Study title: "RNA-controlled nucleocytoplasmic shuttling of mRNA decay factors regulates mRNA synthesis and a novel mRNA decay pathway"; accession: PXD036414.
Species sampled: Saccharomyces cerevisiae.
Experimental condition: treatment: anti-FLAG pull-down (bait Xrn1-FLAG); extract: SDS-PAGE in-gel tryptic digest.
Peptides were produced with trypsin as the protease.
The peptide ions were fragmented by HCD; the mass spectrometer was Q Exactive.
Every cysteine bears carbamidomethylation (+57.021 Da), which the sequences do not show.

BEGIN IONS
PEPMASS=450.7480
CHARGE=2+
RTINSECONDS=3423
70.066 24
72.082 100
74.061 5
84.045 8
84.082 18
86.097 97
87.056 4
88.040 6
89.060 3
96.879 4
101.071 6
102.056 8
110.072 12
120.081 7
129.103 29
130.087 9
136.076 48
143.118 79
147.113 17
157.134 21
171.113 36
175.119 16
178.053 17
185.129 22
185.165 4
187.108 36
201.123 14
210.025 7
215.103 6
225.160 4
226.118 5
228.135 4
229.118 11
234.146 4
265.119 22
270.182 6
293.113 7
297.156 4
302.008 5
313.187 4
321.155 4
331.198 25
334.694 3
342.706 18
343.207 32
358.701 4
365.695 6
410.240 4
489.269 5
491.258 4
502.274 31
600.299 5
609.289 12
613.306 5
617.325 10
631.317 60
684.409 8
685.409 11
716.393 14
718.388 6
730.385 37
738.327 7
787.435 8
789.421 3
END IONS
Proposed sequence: GLVENNVR [0.95]
Calculated mass: 899.4825 Da; Intensity explained: 49%; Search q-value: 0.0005; Protein match: Bifunctional purine biosynthesis protein ADE16 (ADE16, P54113); Location: 24-31
Labelled peaks:
- imm(V), 72.082
- imm(E-H2O), 84.045
- imm(L/I), 86.097
- imm(N), 87.056
- imm(E), 102.056
- a2, 143.118
- b2, 171.113
- y1, 175.119
- int VE-CO, 201.123
- int VE, 229.118
- b3, 270.182
- y6++, 365.695
- y4, 502.274
- y5-H2O, 613.306
- y5, 631.317
- y6, 730.385